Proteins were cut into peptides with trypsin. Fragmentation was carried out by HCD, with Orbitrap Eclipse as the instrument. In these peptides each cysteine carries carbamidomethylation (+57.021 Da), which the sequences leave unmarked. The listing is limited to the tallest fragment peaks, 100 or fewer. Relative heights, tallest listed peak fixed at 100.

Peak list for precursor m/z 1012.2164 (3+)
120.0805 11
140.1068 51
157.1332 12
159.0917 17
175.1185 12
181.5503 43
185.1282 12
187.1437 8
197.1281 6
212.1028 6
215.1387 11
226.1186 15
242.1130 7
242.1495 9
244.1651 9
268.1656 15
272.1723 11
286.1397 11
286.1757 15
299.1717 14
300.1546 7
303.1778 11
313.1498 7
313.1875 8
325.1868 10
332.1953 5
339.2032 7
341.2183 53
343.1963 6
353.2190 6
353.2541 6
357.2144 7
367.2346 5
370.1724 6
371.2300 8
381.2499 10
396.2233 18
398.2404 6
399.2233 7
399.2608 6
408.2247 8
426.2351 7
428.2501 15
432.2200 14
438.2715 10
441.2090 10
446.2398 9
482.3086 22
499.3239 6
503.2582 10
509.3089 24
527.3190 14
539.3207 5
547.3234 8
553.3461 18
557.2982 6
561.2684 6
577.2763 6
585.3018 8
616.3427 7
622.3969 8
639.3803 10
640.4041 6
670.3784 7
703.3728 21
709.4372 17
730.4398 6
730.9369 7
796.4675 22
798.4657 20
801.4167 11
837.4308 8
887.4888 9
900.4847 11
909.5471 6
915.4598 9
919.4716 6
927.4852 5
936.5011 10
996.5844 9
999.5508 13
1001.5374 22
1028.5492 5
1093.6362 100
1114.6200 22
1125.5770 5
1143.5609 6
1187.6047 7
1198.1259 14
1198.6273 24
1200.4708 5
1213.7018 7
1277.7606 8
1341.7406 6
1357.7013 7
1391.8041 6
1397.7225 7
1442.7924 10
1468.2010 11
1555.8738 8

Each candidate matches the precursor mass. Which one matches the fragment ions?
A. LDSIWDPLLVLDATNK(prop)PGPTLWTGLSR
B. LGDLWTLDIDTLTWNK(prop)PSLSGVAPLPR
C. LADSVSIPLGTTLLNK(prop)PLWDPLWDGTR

Option: B; peptide: LGDLWTLDIDTLTWNK(prop)PSLSGVAPLPR.

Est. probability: 90%
Annotation:
- 1093.6362: y11
- 482.3086: y4
- 796.4675: y8
- 553.3461: y5
- 396.2233: int(NK(prop)P)
- 709.4372: y7
- 159.0917: imm W
- 268.1656: int(VAP)
- 175.1185: y1
- 272.1723: y2
- 286.1397: b3
- 381.2499: int(VAPL)
- 639.3803: y12^2
- 325.1868: int(GVAP)
- 996.5844: y10
- 1277.7606: y12
- 547.3234: y11^2
- 371.2300: a4
- 585.3018: b5
- 357.2144: int(LSGV)
- 399.2233: b4
- 1391.8041: y13
- 909.5471: y9